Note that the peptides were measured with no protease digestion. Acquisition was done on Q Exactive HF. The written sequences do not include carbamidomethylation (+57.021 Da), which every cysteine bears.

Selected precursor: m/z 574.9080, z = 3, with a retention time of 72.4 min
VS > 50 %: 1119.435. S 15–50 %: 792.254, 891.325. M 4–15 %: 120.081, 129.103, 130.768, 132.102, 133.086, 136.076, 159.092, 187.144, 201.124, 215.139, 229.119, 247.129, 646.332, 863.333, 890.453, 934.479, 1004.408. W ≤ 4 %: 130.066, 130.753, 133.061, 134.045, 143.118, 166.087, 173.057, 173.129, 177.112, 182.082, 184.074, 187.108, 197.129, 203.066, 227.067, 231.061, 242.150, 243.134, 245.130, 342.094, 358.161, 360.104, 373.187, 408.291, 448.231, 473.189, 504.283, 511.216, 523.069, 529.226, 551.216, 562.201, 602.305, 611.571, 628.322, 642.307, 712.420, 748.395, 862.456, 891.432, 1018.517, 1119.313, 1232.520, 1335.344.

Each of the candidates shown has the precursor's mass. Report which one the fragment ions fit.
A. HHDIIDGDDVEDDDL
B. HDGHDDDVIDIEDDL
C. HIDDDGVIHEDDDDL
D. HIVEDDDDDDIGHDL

B fits best.

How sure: 0.99
Annotated peaks: 132.10 y1 +L | 247.13 y2 +D | 529.23 y14+++ | 562.20 b5 | 792.25 b7 +DD | 891.33 b8 +V | 1004.41 b9 +I | 1119.44 b10 +D | 1232.52 b11 +I | 229.12 y2-H2O | 473.19 y4-H2O | 551.22 b10-H2O++ | 863.33 a8 | 173.06 internal DG | 203.07 internal DD-CO | 215.14 internal IE-CO | 231.06 internal DD | 243.13 internal IE | 342.09 internal EDD-H2O | 358.16 internal DIE | 360.10 internal EDD